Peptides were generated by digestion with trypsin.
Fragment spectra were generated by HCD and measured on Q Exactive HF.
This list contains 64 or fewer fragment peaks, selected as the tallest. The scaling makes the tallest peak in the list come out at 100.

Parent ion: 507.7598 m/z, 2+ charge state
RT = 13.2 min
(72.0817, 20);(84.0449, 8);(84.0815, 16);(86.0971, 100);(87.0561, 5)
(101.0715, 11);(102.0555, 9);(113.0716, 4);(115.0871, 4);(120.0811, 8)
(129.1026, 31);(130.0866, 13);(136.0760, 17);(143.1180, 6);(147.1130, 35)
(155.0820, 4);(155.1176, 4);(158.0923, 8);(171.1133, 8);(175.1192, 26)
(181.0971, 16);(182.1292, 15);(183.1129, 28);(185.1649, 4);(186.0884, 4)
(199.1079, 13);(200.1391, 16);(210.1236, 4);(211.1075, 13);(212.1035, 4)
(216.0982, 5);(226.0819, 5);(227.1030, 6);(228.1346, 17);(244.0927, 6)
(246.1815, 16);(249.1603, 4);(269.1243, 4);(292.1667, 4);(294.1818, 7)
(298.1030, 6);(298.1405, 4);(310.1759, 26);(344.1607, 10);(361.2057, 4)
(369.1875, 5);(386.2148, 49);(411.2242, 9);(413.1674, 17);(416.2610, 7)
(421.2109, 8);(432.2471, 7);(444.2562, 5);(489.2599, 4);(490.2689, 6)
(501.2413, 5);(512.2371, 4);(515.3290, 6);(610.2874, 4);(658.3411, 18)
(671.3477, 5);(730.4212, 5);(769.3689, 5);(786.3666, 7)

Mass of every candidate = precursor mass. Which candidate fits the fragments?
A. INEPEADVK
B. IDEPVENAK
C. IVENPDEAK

Option A. Matched b and y ion counts: 6 for A, 1 for B and 1 for C.

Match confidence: 98%
Labelled peaks:
V immonium 72.0817
E-H2O immonium 84.0449
K-NH3 immonium 84.0815
L/I immonium 86.0971
N immonium 87.0561
E immonium 102.0555
y1-H2O 129.1026
y1-NH3 130.0866
y1 147.1130
a2 200.1391
b2-H2O 210.1236
b2-NH3 211.1075
b2 228.1346
y2 246.1815
internal-PEA 298.1405
y3 361.2057
internal-PEAD 413.1674
y4 432.2471
internal-PEADV 512.2371
y6 658.3411
y7-H2O 769.3689